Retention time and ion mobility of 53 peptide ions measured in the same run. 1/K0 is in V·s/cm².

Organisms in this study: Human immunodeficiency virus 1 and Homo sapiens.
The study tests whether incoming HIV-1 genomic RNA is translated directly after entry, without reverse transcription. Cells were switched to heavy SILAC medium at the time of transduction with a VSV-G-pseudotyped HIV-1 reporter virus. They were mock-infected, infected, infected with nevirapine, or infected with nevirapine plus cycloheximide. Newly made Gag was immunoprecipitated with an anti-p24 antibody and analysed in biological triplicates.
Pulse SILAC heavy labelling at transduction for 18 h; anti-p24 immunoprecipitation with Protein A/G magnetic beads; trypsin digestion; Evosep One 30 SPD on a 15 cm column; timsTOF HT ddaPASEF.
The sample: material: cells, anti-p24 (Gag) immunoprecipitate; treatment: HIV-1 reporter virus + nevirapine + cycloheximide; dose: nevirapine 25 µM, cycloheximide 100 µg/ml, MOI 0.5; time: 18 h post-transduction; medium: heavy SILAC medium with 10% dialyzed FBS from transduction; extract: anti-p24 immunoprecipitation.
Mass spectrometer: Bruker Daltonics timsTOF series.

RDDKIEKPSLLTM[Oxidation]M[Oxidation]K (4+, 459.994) RT 9.1 min; 1/K0 = 0.779
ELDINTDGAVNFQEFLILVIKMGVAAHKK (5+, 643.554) RT 41.6 min; 1/K0 = 0.907
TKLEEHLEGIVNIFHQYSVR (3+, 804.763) RT 31.1 min; 1/K0 = 1.081
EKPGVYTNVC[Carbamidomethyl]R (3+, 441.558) RT 6.4 min; 1/K0 = 0.755
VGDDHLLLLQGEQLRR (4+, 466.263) RT 20.3 min; 1/K0 = 0.804
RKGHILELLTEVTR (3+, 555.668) RT 21.5 min; 1/K0 = 0.813
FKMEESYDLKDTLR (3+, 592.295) RT 18.8 min; 1/K0 = 0.921
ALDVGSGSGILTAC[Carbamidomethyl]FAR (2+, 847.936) RT 29.8 min; 1/K0 = 1.090
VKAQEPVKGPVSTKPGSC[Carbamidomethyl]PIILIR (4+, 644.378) RT 16.3 min; 1/K0 = 0.995
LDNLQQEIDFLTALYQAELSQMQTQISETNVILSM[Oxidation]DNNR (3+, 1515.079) RT 41.9 min; 1/K0 = 1.247
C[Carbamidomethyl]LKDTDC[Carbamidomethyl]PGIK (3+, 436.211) RT 6.2 min; 1/K0 = 0.758
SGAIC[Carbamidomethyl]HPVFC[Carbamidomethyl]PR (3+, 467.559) RT 11.7 min; 1/K0 = 0.829
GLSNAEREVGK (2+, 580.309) RT 5.4 min; 1/K0 = 0.919
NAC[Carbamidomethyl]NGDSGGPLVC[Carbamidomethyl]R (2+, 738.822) RT 8.7 min; 1/K0 = 0.964
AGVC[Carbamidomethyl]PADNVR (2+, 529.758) RT 6.5 min; 1/K0 = 0.824
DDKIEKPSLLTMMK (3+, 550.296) RT 21.8 min; 1/K0 = 0.851
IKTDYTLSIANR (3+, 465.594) RT 15.6 min; 1/K0 = 0.747
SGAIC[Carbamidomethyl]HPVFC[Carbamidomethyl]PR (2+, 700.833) RT 11.7 min; 1/K0 = 0.992
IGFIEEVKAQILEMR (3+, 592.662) RT 35.7 min; 1/K0 = 0.871
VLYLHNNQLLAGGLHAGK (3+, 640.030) RT 19.2 min; 1/K0 = 0.962
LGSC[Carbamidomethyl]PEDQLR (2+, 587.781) RT 9.9 min; 1/K0 = 0.901
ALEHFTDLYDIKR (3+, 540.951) RT 19.8 min; 1/K0 = 0.824
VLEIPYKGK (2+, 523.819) RT 13.3 min; 1/K0 = 0.924
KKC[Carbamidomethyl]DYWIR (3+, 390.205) RT 7.7 min; 1/K0 = 0.712
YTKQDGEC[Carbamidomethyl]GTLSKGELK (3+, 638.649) RT 6.0 min; 1/K0 = 0.918
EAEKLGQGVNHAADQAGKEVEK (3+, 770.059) RT 8.6 min; 1/K0 = 1.031
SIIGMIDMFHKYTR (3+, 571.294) RT 31.1 min; 1/K0 = 0.830
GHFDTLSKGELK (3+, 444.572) RT 9.2 min; 1/K0 = 0.777
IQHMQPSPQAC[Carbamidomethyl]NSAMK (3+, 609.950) RT 6.8 min; 1/K0 = 0.826
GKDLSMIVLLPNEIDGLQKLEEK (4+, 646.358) RT 34.2 min; 1/K0 = 0.920
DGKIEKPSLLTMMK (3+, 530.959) RT 20.0 min; 1/K0 = 0.835
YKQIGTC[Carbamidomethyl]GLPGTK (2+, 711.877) RT 10.3 min; 1/K0 = 0.949
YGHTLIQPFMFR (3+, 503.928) RT 27.5 min; 1/K0 = 0.852
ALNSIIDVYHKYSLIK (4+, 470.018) RT 28.5 min; 1/K0 = 0.803
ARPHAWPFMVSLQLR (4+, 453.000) RT 28.8 min; 1/K0 = 0.780
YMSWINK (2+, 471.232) RT 17.2 min; 1/K0 = 0.785
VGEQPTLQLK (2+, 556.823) RT 14.7 min; 1/K0 = 0.895
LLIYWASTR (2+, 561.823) RT 28.0 min; 1/K0 = 0.944
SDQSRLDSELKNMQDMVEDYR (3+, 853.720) RT 30.0 min; 1/K0 = 0.969
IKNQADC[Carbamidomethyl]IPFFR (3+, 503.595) RT 22.4 min; 1/K0 = 0.764
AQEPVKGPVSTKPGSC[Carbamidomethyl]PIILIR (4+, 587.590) RT 18.6 min; 1/K0 = 0.981
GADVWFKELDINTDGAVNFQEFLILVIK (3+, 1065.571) RT 41.8 min; 1/K0 = 1.136
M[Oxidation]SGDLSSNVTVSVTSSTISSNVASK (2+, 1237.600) RT 22.7 min; 1/K0 = 1.305
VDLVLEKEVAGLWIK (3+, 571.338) RT 34.6 min; 1/K0 = 0.873
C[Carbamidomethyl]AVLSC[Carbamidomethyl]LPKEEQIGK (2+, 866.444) RT 17.2 min; 1/K0 = 1.161
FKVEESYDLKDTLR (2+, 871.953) RT 18.4 min; 1/K0 = 1.109
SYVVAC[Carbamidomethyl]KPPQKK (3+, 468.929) RT 5.0 min; 1/K0 = 0.735
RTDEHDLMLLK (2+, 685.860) RT 14.6 min; 1/K0 = 0.994
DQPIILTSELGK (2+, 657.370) RT 26.1 min; 1/K0 = 0.966
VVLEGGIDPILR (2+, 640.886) RT 28.1 min; 1/K0 = 0.985
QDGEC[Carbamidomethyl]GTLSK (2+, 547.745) RT 4.7 min; 1/K0 = 0.849
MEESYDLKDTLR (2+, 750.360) RT 16.2 min; 1/K0 = 1.067
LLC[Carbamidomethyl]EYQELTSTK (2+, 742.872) RT 19.6 min; 1/K0 = 1.013